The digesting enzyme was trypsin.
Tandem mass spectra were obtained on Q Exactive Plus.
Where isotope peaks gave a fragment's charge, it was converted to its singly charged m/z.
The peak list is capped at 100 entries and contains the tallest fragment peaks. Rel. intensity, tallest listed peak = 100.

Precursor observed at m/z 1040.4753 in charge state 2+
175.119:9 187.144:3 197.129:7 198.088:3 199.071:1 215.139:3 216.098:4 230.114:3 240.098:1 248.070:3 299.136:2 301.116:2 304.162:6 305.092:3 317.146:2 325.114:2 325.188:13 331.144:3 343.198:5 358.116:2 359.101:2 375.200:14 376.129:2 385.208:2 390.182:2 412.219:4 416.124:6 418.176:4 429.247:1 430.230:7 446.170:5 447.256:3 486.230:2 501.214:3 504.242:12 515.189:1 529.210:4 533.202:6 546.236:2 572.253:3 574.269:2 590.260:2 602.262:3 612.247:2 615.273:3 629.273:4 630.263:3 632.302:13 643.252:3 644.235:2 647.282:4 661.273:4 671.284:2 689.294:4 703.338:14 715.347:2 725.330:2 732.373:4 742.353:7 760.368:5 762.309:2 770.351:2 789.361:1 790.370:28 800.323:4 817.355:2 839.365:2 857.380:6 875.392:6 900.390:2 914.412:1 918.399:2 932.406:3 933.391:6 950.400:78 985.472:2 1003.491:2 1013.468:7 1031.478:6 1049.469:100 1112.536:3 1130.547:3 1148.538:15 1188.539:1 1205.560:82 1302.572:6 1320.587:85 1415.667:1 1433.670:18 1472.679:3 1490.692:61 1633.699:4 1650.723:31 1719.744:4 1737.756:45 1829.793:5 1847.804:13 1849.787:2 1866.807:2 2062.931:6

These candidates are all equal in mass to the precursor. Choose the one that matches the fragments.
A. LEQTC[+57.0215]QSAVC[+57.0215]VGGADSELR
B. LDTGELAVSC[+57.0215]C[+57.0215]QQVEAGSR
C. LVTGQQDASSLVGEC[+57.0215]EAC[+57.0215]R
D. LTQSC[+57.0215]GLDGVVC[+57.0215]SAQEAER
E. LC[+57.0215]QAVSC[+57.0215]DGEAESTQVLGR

D (LTQSC[+57.0215]GLDGVVC[+57.0215]SAQEAER). Matched fragment ions of the b and y series: 2 for A, 1 for B, 1 for C, 26 for D and 1 for E.

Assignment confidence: 99%
Labelled peaks: 175.119 (y1) | 187.144 (a2) | 197.129 (b2-18) | 198.088 (int QS-18) | 215.139 (b2) | 216.098 (int QS) | 230.114 (int TQ) | 248.070 (int SC[+57.0215]) | 299.136 (int TQS-18) | 304.162 (y2) | 305.092 (int SC[+57.0215]G) | 317.146 (int TQS) | 325.188 (b3-18) | 331.144 (int C[+57.0215]GL) | 343.198 (b3) | 358.116 (int QSC[+57.0215]-18) | 375.200 (y3) | 376.129 (int QSC[+57.0215]) | 385.208 (int LDGV) | 412.219 (b4-18) | 418.176 (int SC[+57.0215]GL) | 430.230 (b4) | 446.170 (int C[+57.0215]GLD) | 486.230 (y4-18) | 504.242 (y4) | 572.253 (b5-18) | 590.260 (b5) | 615.273 (y5-17) | 629.273 (b6-18) | 632.302 (y5) | 647.282 (b6) | 703.338 (y6) | 732.373 (a7) | 742.353 (b7-18) | 760.368 (b7) | 790.370 (y7) | 817.355 (y15-17(2+)) | 857.380 (b8-18) | 875.392 (b8) | 914.412 (b9-18) | 932.406 (b9) | 950.400 (y8) | 1003.491 (a10) | 1013.468 (b10-18) | 1031.478 (b10) | 1049.469 (y9) | 1112.536 (b11-18) | 1130.547 (b11) | 1148.538 (y10) | 1188.539 (y11-17) | 1205.560 (y11) | 1302.572 (y12-18) | 1320.587 (y12) | 1415.667 (y13-18) | 1433.670 (y13) | 1472.679 (y14-18) | 1490.692 (y14) | 1633.699 (y15-17) | 1650.723 (y15) | 1719.744 (y16-18) | 1737.756 (y16) | 1847.804 (y17-18)